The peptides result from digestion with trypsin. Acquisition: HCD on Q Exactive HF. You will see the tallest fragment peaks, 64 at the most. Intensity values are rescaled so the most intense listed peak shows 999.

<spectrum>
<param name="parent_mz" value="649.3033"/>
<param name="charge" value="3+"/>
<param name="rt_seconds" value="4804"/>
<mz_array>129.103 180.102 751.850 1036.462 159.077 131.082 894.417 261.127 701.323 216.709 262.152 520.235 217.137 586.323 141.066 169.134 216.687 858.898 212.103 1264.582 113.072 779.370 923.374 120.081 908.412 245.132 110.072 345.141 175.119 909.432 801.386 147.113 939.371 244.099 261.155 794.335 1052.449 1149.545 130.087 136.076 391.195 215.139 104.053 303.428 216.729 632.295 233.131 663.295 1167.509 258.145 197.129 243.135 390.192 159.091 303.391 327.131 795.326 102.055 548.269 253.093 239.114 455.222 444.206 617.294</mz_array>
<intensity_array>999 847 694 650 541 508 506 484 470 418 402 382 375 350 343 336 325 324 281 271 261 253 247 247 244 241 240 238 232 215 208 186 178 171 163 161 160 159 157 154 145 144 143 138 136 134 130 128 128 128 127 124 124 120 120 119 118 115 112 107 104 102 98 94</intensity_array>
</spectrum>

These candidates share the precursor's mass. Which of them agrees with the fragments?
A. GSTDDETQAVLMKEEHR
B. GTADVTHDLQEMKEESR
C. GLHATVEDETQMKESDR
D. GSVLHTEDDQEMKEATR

The answer is GTADVTHDLQEMKEESR, option B. Count of matched b and y ions: 1 for A, 19 for B, 1 for C and 1 for D.

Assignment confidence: 99%
Fragment annotation: 751.850 y12 2+, 1036.462 y8, 159.077 b2, 131.082 a2, 894.417 y15 2+, 701.323 y11 2+, 262.152 y2, 520.235 y4, 141.066 b2-H2O, 858.898 y14 2+, 212.103 b3-H2O, 1264.582 y10, 779.370 y6, 908.412 y7, 110.072 immonium H, 345.141 b4, 175.119 y1, 801.386 y13 2+, 1149.545 y9, 391.195 y3, 104.053 immonium M, 1167.509 b11, 258.145 int KE, 390.192 y6 2+, 327.131 b4-H2O, 102.055 immonium E, 253.093 int HD, 239.114 int TH, 444.206 b5